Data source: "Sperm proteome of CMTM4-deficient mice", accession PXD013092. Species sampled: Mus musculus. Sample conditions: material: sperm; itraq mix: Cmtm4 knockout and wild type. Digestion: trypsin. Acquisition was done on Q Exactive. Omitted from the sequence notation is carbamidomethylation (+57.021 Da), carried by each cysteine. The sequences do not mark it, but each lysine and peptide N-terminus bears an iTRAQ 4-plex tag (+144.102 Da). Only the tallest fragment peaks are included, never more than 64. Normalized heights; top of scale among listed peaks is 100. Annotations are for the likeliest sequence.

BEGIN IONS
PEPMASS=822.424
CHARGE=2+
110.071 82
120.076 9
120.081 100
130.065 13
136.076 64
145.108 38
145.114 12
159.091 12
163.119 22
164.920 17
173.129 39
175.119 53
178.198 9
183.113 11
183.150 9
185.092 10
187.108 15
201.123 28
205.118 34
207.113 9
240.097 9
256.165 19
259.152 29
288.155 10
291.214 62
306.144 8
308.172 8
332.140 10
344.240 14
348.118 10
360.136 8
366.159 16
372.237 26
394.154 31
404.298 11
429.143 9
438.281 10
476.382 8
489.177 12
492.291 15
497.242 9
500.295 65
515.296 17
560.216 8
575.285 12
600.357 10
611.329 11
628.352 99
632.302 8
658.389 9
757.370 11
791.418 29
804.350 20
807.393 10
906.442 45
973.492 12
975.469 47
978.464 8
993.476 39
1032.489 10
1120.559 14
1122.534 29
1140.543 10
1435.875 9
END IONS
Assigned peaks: 205.118 -> y2 +SV, 259.152 -> b1 +N, 372.237 -> b2 +I, 500.295 -> b3 +Q, 628.352 -> b4 +Q, 791.418 -> b5 +Y, 906.442 -> b6 +N[+0.9840], 993.476 -> b7 +S, 1140.543 -> b8 +F, 187.108 -> y2-H2O, 611.329 -> b4-NH3, 975.469 -> b7-H2O, 1122.534 -> b8-H2O, 344.240 -> a2, 600.357 -> a4, 173.129 -> internal-SL-CO, 183.113 -> internal-SL-H2O, 201.123 -> internal-SL, 288.155 -> internal-SLS, 120.081 -> imm(F), 136.076 -> imm(Y), 145.108 -> tag ion
Candidates: {"NIQQYN[+0.9840]SFVSLSV": 0.99}
Chemical formula: C71[13C]3H114N17[15N]O24; Matched intensity: 54%; From protein: cAMP-dependent protein kinase type I-alpha regulatory subunit (Prkar1a, Q9DBC7); Residues: 369-381; Taxon: Mus musculus